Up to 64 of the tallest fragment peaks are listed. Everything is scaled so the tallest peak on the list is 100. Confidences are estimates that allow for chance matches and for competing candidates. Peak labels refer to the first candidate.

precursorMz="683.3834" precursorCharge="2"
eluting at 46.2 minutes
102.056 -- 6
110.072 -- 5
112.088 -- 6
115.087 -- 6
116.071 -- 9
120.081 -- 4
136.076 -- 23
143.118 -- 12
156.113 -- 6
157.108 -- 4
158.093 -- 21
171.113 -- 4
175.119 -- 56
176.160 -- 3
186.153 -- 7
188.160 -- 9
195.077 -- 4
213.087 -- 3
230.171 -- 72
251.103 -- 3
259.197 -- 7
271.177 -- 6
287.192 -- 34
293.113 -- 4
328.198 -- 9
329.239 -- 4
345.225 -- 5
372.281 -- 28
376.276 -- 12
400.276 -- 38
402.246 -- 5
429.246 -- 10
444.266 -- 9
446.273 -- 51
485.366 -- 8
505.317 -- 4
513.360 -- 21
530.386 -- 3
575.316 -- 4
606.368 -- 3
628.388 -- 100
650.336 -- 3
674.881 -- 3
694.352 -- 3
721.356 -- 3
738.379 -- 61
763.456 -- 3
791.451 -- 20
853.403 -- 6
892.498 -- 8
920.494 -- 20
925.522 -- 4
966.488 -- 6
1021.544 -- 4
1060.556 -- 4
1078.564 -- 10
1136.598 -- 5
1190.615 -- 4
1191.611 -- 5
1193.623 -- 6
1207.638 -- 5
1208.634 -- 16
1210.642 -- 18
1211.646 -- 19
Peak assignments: 175.119 -> y1 | 345.225 -> y3 | 446.273 -> y4 | 575.316 -> y5 | 738.379 -> y6 | 853.403 -> y7 | 966.488 -> y8 | 287.192 -> b1 | 400.276 -> b2 | 513.360 -> b3 | 628.388 -> b4 | 791.451 -> b5 | 920.494 -> b6 | 1021.544 -> b7 | 1078.564 -> b8 | 157.108 -> y1-H2O | 158.093 -> y1-NH3 | 271.177 -> y2-NH3 | 328.198 -> y3-NH3 | 429.246 -> y4-NH3 | 721.356 -> y6-NH3 | 1060.556 -> b8-H2O | 259.197 -> a1 | 372.281 -> a2 | 485.366 -> a3 | 763.456 -> a5 | 892.498 -> a6 | 143.118 -> int(GI-CO) | 171.113 -> int(GI) | 293.113 -> int(YE) | 102.056 -> immonium E | 112.088 -> immonium R-NH3 | 136.076 -> immonium Y | 230.171 -> tag ion
Candidate: (+229.16)-GLIDYETGIR, probability 99%
Elemental formula: C58[13C]4H101N14[15N]O19 | Precursor error: +1.4 ppm | Share of listed intensity explained: 78% | Cleavages seen: 9 of 9 | Precursor neutral mass: 1364.752 Da | Residues whose order the peaks leave open: none

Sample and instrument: Sample origin: Mus musculus. Experimental condition: strain: C57BL/6 background; material: tibialis anterior muscle; health: mixed: healthy and Duchenne muscular dystrophy models; time: 16 weeks of age; multiplexed genotypes: wild type, mdx, mdx52 (3 mice each); fraction: IEF fraction 41. The peptides come from proteins digested with trypsin. Measured on Q Exactive (HCD).